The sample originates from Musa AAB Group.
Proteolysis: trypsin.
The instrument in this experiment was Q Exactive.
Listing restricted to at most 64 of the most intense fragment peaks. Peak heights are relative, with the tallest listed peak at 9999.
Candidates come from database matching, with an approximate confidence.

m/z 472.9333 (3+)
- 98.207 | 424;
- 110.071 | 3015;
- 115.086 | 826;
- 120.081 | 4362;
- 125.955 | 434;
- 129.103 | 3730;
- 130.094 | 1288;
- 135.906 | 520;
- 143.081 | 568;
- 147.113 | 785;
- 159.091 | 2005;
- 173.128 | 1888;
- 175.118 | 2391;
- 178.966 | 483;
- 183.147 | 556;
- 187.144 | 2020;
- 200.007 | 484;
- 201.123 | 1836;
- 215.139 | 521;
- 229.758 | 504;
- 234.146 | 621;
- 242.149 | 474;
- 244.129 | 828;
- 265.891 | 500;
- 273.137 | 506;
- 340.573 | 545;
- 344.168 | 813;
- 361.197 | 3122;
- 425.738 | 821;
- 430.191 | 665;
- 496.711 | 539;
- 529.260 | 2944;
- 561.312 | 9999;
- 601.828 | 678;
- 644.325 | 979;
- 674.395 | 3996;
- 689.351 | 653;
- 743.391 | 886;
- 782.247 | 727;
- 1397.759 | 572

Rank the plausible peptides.
TIKDEGVLSLWR, confident, 99%

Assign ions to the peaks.
175.118	y1
361.197	y2
561.312	y4
674.395	y5
601.828	y10++
215.139	b2
644.325	b6
743.391	b7
344.168	y2-NH3
187.144	a2
173.128	LS-CO internal
201.123	LS internal
244.129	KD internal
430.191	KDEG internal
159.091	Imm-W

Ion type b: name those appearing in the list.
b2, b6 and b7.

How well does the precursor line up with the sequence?
By calculation the m/z is 472.9330, which means an error of +0.6 ppm.

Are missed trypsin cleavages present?
Count: 1. Location: after K3.

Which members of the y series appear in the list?
y1, y2, y4, y5 and y10.